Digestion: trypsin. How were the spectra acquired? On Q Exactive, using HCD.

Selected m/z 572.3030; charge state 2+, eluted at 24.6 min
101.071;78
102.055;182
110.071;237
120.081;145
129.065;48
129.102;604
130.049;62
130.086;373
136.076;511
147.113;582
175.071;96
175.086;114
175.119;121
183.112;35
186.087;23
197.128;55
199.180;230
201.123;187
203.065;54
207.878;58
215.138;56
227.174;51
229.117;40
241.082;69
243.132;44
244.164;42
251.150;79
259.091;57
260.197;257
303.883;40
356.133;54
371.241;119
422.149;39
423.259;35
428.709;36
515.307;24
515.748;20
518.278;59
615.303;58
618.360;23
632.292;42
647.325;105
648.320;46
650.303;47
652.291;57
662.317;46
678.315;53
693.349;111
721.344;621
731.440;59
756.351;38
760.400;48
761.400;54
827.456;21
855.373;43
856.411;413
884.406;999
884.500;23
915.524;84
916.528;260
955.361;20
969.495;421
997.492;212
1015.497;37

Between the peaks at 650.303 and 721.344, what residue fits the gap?
The observed gap, 71.041, agrees with the residue mass of alanine (A), 71.037.

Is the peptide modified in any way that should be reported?
Yes, it bears carbamidomethylation on C1.

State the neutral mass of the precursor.
Taking the proton mass 1.00728 off the m/z and then multiplying by 2 gives 1142.591 Da.

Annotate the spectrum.
120.08 immonium F, 129.10 y1-H2O, 130.09 y1-NH3, 136.08 immonium Y, 147.11 y1, 260.20 y2, 423.26 y3, 632.29 b5-H2O, 650.30 b5, 693.35 a6, 721.34 b6, 827.46 y7, 856.41 a7, 884.41 b7, 969.50 a8, 997.49 b8

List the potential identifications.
{"C[+57.0215]RVFSAYIK": "99%"}

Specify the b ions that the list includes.
b5, b6, b7 and b8.

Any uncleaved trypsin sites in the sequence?
The sequence shows 1: after R2.

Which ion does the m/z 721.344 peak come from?
The signal at m/z 721.344 corresponds to b6, namely the first 6 residues (CRVFSA), charge 1+.

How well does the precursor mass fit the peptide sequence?
Calculated m/z: 572.3026; error: +0.7 ppm.